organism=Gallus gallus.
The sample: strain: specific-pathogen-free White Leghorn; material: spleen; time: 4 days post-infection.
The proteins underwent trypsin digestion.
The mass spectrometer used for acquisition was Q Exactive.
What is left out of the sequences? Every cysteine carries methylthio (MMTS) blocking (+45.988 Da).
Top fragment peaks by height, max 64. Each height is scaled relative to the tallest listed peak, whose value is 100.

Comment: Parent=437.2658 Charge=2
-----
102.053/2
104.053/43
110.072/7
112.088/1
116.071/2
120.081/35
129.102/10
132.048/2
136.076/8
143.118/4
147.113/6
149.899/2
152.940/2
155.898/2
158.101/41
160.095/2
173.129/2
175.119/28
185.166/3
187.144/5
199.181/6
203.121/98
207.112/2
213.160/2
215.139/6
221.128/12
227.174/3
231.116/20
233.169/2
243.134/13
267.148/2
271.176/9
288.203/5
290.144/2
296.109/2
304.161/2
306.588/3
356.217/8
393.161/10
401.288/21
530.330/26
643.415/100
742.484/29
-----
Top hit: MVLELIR (prob. 0.75); MVLEIIR (prob. 0.25)
What each peak is for the first candidate:
* 175.119 = y1
* 288.203 = y2
* 401.288 = y3
* 530.330 = y4
* 643.415 = y5
* 742.484 = y6
* 231.116 = b2
* 271.176 = y2-NH3
* 203.121 = a2
* 185.166 = internal VL-CO
* 199.181 = internal LI-CO
* 213.160 = internal VL
* 215.139 = internal LE-CO
* 227.174 = internal LI
* 243.134 = internal LE
* 356.217 = internal LEL
* 104.053 = M immonium
* 112.088 = R-NH3 immonium